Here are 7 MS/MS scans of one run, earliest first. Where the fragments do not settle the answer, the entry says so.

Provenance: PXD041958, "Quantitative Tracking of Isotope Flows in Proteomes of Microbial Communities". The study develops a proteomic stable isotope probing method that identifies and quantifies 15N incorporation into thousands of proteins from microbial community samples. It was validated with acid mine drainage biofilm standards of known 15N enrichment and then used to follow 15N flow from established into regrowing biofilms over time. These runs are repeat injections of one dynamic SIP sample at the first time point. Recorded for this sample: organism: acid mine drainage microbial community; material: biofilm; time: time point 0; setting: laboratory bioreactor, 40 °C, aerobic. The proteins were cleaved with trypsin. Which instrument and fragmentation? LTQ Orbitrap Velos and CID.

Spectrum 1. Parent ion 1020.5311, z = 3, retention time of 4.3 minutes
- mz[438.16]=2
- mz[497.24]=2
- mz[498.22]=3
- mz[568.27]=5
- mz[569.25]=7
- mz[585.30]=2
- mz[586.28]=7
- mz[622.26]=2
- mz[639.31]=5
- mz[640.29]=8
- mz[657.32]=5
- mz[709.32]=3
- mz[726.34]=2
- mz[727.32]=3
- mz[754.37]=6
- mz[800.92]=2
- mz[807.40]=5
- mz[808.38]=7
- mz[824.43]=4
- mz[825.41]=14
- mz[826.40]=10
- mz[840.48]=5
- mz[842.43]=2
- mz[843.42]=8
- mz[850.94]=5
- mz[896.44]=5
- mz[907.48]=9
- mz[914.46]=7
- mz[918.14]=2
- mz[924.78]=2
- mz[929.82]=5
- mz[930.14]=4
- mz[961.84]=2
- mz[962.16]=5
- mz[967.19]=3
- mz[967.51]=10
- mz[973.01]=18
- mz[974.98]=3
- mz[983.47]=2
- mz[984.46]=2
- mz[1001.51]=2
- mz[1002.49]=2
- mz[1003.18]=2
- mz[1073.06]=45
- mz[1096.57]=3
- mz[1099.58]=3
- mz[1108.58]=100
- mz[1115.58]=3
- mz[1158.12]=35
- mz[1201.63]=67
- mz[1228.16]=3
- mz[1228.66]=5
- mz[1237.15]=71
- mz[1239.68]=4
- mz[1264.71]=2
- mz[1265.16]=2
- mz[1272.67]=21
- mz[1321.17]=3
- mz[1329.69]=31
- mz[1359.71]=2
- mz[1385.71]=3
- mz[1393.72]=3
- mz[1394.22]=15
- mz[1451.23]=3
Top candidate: SALQ[Deamidated]NAASVASLMLTTEVMIADIPEKEPK with an M+1 precursor
Reliability: more likely than not, 80%
Other candidates: SALQN[Deamidated]AASVASLMLTTEVMIADIPEKEPK with an M+1 precursor - less likely, 10%
Explained peaks, assuming the first:
840.48 y7
850.94 y15^2+
907.48 y16^2+ +L
973.01 y17^2+ +M
1073.06 y19^2+ +SL
1108.58 y20^2+ +A
1158.12 y21^2+ +V
1201.63 y22^2+ +S
1237.15 y23^2+ +A
1272.67 y24^2+ +A
1329.69 y25^2+ +N
1394.22 y26^2+ +Q[Deamidated]
929.82 y26^3+
967.51 y27^3+ +L
586.28 b6
657.32 b7 +A
843.42 b9 +SV
914.46 b10 +A
842.43 y15-17^2+
1099.58 y20-18^2+
1321.17 y25-17^2+
1385.71 y26-17^2+
498.22 b5-17
568.27 b6-18
569.25 b6-17
639.31 b7-18
640.29 b7-17
726.34 b8-18
825.41 b9-18
896.44 b10-18
984.46 b11-17
1096.57 b12-18

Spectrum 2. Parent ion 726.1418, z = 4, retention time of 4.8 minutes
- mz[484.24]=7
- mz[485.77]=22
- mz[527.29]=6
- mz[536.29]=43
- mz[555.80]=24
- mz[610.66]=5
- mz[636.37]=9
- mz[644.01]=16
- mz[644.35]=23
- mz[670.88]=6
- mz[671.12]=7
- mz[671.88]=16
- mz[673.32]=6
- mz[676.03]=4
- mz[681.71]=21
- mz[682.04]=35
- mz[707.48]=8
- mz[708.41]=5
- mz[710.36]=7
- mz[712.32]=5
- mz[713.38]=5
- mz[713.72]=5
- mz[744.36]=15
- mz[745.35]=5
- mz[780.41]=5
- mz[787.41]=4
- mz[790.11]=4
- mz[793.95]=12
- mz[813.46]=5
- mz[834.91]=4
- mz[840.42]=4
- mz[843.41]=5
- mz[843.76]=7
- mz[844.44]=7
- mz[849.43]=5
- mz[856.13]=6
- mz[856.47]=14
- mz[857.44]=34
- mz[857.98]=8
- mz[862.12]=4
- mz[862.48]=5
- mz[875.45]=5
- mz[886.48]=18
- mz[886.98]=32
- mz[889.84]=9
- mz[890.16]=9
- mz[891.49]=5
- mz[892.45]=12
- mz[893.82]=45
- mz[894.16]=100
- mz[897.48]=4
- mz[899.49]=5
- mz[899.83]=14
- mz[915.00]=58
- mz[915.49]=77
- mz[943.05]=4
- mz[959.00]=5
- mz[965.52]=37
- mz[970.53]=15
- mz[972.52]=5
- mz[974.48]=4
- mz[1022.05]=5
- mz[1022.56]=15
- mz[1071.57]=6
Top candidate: AMLEDIAILTGGQMIAEDLGLKLENLK with an M+2 precursor
Reliability: highly likely, 90%
Other candidates: -
Chemical formula: C127H219N31O41S2
Explained peaks:
636.37 y11^2+
671.88 y12^2+ +A
793.95 y14^2+ +MI
857.98 y15^2+ +Q
886.48 y16^2+ +G
915.00 y17^2+ +G
965.52 y18^2+ +T
644.01 y18^3+
1022.05 y19^2+ +L
681.71 y19^3+
862.12 y24^3+
899.83 y25^3+ +L
673.32 b6
744.36 b7 +A
857.44 b8 +I
970.53 b9 +L
1071.57 b10 +T
644.35 y18^3+ 13C
682.04 y19^3+ 13C
886.98 y16^2+ 13C
915.49 y17^2+ 13C

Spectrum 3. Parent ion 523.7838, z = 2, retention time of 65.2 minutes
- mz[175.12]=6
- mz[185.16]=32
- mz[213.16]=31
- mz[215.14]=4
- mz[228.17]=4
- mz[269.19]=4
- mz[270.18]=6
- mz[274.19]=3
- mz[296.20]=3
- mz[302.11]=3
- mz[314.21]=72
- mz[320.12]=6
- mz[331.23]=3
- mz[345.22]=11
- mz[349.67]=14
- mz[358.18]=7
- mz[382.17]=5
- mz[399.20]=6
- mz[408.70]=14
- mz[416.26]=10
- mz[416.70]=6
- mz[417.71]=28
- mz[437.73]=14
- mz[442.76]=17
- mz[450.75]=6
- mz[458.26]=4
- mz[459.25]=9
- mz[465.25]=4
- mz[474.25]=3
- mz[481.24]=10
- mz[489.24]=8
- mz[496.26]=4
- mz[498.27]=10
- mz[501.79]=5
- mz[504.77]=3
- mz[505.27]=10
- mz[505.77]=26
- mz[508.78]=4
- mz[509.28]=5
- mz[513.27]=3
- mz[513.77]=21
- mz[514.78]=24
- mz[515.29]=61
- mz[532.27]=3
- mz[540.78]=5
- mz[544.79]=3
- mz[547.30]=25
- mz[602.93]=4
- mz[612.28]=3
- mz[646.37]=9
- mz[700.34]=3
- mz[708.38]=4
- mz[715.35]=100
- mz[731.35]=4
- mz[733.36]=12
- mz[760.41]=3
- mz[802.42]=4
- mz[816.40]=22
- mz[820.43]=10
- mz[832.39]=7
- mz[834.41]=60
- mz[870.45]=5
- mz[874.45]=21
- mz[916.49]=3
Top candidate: GIGGNVMAGLR with an M+2 precursor
Reliability: highly likely, 90%
Other candidates: -
Chemical formula: C43H77N15O13S
Explained peaks:
175.12 y1 +R
345.22 y3 +GL
416.26 y4 +A
547.30 y5 +M
646.37 y6 +V
760.41 y7 +N
874.45 y9 +GG
437.73 y9^2+
399.20 b5
498.27 b6 +V
700.34 b8 +MA
870.45 b10 +GL
382.17 b5-17
481.24 b6-17
612.28 b7-17

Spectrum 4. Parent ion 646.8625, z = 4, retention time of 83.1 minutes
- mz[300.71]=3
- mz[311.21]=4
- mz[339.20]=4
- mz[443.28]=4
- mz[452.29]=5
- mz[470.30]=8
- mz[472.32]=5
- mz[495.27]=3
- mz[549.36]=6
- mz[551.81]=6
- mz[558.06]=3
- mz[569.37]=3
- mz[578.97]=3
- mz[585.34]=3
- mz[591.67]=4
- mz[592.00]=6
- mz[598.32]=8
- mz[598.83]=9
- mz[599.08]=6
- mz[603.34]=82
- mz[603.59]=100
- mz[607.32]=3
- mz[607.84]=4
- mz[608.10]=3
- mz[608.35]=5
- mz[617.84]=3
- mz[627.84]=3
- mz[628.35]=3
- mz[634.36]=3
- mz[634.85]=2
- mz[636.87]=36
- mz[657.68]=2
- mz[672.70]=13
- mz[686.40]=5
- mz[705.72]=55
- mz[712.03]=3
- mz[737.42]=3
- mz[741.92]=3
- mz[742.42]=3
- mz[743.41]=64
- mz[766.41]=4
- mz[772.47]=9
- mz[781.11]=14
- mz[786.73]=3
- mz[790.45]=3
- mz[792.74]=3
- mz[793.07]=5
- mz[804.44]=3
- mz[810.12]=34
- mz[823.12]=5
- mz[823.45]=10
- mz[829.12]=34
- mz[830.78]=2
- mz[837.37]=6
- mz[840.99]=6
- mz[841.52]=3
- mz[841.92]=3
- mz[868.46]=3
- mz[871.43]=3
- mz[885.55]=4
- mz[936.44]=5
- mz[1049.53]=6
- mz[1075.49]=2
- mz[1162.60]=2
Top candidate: VGSLLVNQ[Deamidated]GDKTVGIITETDIVRR
Reliability: about even, 55%
Other candidates: VGSLLVN[Deamidated]QGDKTVGIITETDIVRR - less likely, 35%
The site of the modification is ambiguous.
Explained peaks, assuming the first:
495.27 y8^2+
551.81 y9^2+ +I
608.35 y10^2+ +I
636.87 y11^2+ +G
686.40 y12^2+ +V
591.67 y16^3+
672.70 y18^3+ +NQ[Deamidated]
705.72 y19^3+ +V
743.41 y20^3+ +L
781.11 y21^3+ +L
810.12 y22^3+ +S
607.84 y22^4+
829.12 y23^3+ +G
470.30 b5
569.37 b6 +V
607.32 b12^2+
742.42 y6-17
628.35 y11-17^2+
339.20 b4-18
452.29 b5-18
598.32 b12-18^2+
592.00 y16^3+ 13C

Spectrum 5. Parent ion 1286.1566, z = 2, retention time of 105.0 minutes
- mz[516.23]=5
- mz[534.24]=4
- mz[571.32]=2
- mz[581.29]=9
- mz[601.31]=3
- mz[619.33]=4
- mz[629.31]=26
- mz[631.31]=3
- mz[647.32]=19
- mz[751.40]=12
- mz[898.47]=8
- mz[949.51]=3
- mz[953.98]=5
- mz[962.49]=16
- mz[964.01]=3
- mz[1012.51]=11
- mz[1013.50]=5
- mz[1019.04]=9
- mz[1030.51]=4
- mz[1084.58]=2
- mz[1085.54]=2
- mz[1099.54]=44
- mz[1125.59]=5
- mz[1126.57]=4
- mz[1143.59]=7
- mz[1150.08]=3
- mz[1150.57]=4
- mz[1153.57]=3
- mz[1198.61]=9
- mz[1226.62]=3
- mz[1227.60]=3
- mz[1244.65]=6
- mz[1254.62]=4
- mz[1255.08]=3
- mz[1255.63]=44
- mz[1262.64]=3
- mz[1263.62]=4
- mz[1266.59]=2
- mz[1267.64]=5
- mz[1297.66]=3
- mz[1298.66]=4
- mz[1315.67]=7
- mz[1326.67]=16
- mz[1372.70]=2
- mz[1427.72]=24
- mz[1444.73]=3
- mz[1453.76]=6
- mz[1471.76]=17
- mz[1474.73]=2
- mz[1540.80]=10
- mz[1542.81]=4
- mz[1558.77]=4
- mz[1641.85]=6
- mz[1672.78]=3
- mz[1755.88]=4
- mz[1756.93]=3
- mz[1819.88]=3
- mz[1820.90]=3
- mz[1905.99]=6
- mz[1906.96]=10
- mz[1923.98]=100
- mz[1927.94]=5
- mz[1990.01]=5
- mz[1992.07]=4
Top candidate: GTLMMIPANTLTAGVSNFGISEFAK with an M+1 precursor
Reliability: almost certain, 99%
Other candidates: -
Chemical formula: C114H184N28O35S2
Explained peaks:
581.29 y5
751.40 y7 +GI
898.47 y8 +F
1012.51 y9 +N
1099.54 y10 +S
1198.61 y11 +V
1255.63 y12 +G
1326.67 y13 +A
1427.72 y14 +T
1540.80 y15 +L
1641.85 y16 +T
1755.88 y17 +N
1923.98 y19 +PA
962.49 y19^2+
1019.04 y20^2+ +I
1150.08 y22^2+ +MM
534.24 b5
647.32 b6 +I
1030.51 b10
1143.59 b11 +L
1244.65 b12 +T
1315.67 b13 +A
1372.70 b14 +G
1471.76 b15 +V
1819.88 b18 +SNF
1990.01 b20 +GI
1905.99 y19-18
1906.96 y19-17
953.98 y19-17^2+
516.23 b5-18
629.31 b6-18
1126.57 b11-17
1226.62 b12-18
1227.60 b12-17
1297.66 b13-18
1453.76 b15-18
619.33 a6
1298.66 b13-18 13C

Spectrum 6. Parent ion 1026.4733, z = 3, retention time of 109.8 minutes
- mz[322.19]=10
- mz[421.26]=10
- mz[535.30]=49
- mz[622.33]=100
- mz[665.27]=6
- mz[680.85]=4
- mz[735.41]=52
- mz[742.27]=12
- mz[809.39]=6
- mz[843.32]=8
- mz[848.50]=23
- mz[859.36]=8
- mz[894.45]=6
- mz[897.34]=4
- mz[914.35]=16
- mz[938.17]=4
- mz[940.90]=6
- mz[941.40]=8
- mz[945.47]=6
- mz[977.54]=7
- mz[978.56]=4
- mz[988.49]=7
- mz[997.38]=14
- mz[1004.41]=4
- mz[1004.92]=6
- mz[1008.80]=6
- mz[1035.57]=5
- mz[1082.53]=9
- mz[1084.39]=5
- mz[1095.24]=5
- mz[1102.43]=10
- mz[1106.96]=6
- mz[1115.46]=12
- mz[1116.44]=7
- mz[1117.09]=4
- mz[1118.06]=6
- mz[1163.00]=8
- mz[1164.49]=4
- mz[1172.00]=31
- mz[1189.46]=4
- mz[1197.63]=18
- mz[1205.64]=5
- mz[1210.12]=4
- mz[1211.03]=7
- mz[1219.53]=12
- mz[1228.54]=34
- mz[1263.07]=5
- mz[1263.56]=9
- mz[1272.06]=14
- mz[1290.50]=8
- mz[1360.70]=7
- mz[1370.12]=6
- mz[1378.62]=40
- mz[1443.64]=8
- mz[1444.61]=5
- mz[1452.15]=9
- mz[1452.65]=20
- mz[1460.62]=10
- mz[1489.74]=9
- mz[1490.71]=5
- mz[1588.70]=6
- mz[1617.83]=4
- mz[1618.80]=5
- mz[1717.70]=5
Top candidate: QM[Oxidation]STN[Deamidated]YTATSSTGLQEYYGEILSNVFR
Reliability: about even, 50%
Other candidates: Q[Deamidated]M[Oxidation]STNYTATSSTGLQEYYGEILSNVFR - about even, 45%
The site of the modification is ambiguous.
Explained peaks, assuming the first:
322.19 y2 +FR
421.26 y3 +V
535.30 y4 +N
622.33 y5 +S
735.41 y6 +L
848.50 y7 +I
977.54 y8 +E
1197.63 y10 +YG
1360.70 y11 +Y
680.85 y11^2+
1489.74 y12 +E
809.39 y13^2+ +Q
894.45 y15^2+ +GL
988.49 y17^2+ +ST
1082.53 y19^2+ +TS
1118.06 y20^2+ +A
742.27 b6
843.32 b7 +T
914.35 b8 +A
1102.43 b10 +TS
1189.46 b11 +S
1290.50 b12 +T
1460.62 b14 +GL
1588.70 b15 +Q
1717.70 b16 +E
897.34 b8-17
997.38 b9-18

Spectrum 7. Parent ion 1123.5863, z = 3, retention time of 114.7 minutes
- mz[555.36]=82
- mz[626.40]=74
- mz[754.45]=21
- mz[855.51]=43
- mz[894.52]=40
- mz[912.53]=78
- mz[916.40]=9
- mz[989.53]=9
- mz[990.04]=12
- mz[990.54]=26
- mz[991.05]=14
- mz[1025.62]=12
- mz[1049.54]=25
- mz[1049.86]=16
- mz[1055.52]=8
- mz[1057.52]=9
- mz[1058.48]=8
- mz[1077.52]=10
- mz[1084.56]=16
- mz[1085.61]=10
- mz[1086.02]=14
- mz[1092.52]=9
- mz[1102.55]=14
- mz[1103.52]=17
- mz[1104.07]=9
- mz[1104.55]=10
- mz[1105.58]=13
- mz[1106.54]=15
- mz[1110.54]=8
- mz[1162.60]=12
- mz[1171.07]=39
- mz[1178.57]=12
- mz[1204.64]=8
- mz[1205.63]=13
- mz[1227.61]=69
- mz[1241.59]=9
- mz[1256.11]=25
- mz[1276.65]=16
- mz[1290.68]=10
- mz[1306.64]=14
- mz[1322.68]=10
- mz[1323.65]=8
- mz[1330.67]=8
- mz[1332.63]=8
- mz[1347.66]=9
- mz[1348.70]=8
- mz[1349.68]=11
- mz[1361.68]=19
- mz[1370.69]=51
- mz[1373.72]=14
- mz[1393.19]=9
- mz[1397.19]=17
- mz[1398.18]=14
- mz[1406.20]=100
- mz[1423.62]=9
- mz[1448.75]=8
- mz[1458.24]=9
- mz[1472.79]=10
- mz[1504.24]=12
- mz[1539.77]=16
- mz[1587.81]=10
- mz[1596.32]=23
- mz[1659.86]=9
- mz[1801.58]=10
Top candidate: ILMFNVESQDELDHISEVAVALGTQAPVALR with an M+3 precursor
Reliability: highly likely, 90%
Other candidates: -
Chemical formula: C148H241N39O48S
Explained peaks:
555.36 y5
626.40 y6 +A
754.45 y7 +Q
855.51 y8 +T
912.53 y9 +G
1025.62 y10 +L
1086.02 b19^2+
1171.07 b21^2+ +VA
1227.61 b22^2+ +L
1256.11 b23^2+ +G
1306.64 b24^2+ +T
1370.69 b25^2+ +Q
1406.20 b26^2+ +A
1504.24 b28^2+ +PV
1539.77 b29^2+ +A
1596.32 b30^2+ +L
894.52 y9-18
1361.68 b25-18^2+
1397.19 b26-18^2+
1587.81 b30-17^2+